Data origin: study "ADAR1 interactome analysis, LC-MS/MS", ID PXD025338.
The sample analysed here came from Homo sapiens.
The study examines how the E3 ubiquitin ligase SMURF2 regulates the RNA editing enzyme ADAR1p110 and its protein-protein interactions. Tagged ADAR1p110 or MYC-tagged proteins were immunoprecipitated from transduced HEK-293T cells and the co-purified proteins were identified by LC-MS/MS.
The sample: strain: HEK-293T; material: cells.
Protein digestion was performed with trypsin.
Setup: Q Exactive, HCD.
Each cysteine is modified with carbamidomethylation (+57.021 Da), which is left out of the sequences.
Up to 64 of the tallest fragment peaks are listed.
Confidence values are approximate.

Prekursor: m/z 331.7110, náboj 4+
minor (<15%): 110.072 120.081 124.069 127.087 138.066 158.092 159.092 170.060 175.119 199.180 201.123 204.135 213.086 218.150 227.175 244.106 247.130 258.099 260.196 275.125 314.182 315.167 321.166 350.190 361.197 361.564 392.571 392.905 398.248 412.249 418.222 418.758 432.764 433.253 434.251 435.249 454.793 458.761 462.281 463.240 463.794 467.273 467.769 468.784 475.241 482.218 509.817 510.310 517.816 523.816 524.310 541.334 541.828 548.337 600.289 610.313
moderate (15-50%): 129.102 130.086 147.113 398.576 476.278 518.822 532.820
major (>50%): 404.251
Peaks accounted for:
147.113	y1
260.196	y2
463.794	y9^2
361.564	y10^3
398.248	b3
404.251	b7^2
432.764	b8^2
532.820	b10^2
129.102	y1-H2O
130.086	y1-NH3
454.793	y9-H2O^2
523.816	b10-H2O^2
524.310	b10-NH3^2
201.123	internal IS
Sequence: IQRGPVRGISIK
How sure: 99%
Mods: none
Molecular formula: C58H106N20O15
From protein: Small ribosomal subunit protein eS17 (RPS17, P08708)
Protein's organism: Homo sapiens
Observed mass: 1322.815 Da
Residues the ladder does not order: I1-Q2, G4-R7, I9-S10